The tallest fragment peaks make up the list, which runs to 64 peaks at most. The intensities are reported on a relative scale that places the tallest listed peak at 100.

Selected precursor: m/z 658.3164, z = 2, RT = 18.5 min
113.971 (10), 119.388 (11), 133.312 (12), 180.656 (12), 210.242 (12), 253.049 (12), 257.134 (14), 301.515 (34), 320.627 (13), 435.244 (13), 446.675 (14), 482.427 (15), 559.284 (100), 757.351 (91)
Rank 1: ALDRGEDPTREG
Assignment confidence: tentative
Observed mass: 1314.618 Da
Ions assigned:
- y5+, 559.284
- b7+, 757.351

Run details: Source organism: Streptomyces peucetius subsp. caesius. The proteins were cleaved with trypsin. The peptide ions were fragmented by HCD; the mass spectrometer was Q Exactive HF.